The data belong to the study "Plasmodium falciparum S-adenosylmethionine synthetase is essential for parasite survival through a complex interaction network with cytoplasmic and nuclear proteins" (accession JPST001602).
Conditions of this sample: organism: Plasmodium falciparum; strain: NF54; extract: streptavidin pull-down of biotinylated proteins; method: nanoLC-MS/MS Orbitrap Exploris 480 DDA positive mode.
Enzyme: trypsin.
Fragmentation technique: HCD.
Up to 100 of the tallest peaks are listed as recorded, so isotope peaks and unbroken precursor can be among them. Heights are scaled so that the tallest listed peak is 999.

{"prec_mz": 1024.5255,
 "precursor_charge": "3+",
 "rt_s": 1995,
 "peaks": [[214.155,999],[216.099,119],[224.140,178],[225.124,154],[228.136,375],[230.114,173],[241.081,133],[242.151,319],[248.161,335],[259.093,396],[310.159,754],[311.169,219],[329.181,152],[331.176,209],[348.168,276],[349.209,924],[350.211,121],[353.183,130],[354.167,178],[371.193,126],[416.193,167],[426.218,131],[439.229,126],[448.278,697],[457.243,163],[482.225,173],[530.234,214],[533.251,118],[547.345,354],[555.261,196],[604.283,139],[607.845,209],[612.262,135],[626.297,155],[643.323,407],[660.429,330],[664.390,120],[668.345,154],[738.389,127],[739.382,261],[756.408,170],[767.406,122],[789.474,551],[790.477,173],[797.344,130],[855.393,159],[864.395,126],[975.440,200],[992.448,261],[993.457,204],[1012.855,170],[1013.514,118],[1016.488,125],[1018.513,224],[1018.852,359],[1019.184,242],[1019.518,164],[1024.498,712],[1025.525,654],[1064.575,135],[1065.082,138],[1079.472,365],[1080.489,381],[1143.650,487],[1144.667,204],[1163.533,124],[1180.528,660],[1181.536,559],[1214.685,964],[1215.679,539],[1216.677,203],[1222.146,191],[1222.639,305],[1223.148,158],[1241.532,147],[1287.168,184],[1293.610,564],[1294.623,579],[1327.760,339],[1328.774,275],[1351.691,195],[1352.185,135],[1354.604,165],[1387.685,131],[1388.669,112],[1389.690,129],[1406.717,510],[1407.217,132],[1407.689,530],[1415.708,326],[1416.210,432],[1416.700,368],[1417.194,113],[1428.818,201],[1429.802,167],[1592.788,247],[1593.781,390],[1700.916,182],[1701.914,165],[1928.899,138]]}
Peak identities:
ion	m/z
y2	248.16
y3	349.21
y4	448.28
y5	547.35
y6	660.43
y7	789.47
y8	1143.65
y9	1214.69
y9^2	607.85
y10	1327.76
y10^2	664.39
y11	1428.82
y14	1700.92
y18^2	1064.58
y21^2	1222.15
y24^2	1415.71
b2	242.15
b3	371.19
b18	1928.90
y24-H2O^2	1406.72
b2-H2O	224.14
b2-NH3	225.12
b3-H2O	353.18
b3-NH3	354.17
b4-H2O	482.23
b5-NH3	612.26
b7-H2O	797.34
b11-NH3	1241.53
b12-NH3	1354.60
b16-NH3^2	864.40
a2	214.16
p-H2O^3	1018.51
internal SQ	216.10
internal QT	230.11
internal EE-H2O	241.08
internal EE	259.09
internal AK[Biotin]	426.22
internal AK[Biotin]E	555.26
internal IAK[Biotin]E	668.35
y3+i	350.21
y7+i	790.48
p-H2O^3+i	1018.85
p-H2O^3+2i	1019.18
p-H2O^3+3i	1019.52
y18^2+i	1065.08
y9+i	1215.68
y9+2i	1216.68
y21^2+i	1222.64
y21^2+2i	1223.15
y10+i	1328.77
y24-H2O^2+i	1407.22
y24^2+i	1416.21
y24^2+2i	1416.70
y24^2+3i	1417.19
y14+i	1701.91
Best candidate: QIEEEGEEGKELGSQTIAK[Biotin]ELVVTTK
Match probability: 90%
Competing matches: -
PTMs: biotinylation on K19; Mass error: +5.4 ppm; Intensity explained: 55%; Cleavages seen: 15 of 25; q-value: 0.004; Stretches of unproven order: Q1-I2, G6-E8, G9-L12, G13-Q15, T25-K26